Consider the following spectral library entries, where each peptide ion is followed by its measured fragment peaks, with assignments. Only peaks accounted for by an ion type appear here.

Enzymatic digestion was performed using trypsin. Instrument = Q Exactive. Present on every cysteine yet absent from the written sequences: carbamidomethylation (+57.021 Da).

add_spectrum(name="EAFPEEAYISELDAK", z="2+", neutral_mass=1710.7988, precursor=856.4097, mzs=np.array([120.081, 129.102, 130.086, 136.076, 147.113, 173.092, 183.077, 199.108, 201.087, 201.123, 218.150, 227.103, 229.119, 333.176, 356.146, 427.182, 446.262, 590.244, 662.335, 775.420, 1138.563, 1364.656]), intensities=np.array([999, 156, 143, 229, 178, 162, 90, 77, 411, 49, 208, 281, 43, 48, 212, 63, 42, 57, 61, 70, 53, 180]), ion=["imm(F)", "y1-H2O", "y1-NH3", "imm(Y)", "y1", "a2", "b2-H2O", "PE-CO internal", "b2", "y2-NH3", "y2", "PE internal", "LD internal", "y3", "PEE internal", "PEEA internal", "y4", "PEEAY internal", "y6", "y7", "y10", "y12"])
Reliability: almost certain, 99%